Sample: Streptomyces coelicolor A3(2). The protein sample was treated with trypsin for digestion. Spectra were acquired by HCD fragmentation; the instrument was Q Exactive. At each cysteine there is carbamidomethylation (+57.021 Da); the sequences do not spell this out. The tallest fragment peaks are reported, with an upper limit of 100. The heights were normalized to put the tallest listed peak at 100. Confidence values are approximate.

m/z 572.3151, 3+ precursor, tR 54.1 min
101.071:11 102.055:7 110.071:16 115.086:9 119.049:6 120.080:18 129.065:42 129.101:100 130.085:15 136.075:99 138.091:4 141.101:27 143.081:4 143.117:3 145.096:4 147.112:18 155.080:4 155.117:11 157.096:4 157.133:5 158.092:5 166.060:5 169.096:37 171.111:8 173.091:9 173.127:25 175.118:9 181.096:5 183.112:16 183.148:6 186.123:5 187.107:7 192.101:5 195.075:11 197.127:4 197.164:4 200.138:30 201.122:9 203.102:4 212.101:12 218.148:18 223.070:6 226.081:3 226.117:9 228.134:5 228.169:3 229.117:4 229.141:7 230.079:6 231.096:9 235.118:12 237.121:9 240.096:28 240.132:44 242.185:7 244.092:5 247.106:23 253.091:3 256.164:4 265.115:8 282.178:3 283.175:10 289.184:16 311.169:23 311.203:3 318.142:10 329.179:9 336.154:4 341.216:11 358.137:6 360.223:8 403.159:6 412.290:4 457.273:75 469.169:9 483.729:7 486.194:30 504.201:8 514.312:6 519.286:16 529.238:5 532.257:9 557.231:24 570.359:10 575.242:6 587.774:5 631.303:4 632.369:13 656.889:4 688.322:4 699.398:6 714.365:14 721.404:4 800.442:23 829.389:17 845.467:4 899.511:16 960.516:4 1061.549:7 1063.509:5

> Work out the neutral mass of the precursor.
Evaluating 3 × (m/z − 1.00728) gives 1713.923 Da.

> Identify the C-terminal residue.
Lysine, i.e. K.

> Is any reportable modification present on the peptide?
Yes. To be listed: cyclisation to pyroglutamate on the N-terminus.

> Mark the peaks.
y1	147.112
y2	218.148
y3	289.184
y3++	145.096
y4	360.223
y5	457.273
y5++	229.141
y6	570.359
y7	699.398
y8	800.442
y9	899.511
y10++	514.312
y13++	656.889
b2	240.096
b3	403.159
b4	504.201
b5	575.242
b6	688.322
y1-H2O	129.101
y1-NH3	130.085
y2-H2O	200.138
y2-NH3	201.122
b2-NH3	223.070
b4-H2O	486.194
b5-H2O	557.231
a2	212.101
int(PAA)	240.132
int(IPA)	282.178
int(PAAA)	311.169
int(YTA-H2O)	318.142
int(YTA)	336.154
int(AIKV)	412.290
immonium Q	101.071
immonium E	102.055
immonium Y	136.075

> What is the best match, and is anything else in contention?
[Gln->pyro-Glu]-QQYTAIKVTEIPAAAK - very high

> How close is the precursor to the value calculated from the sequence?
The error is -3.9 ppm, given a calculated m/z of 572.3173.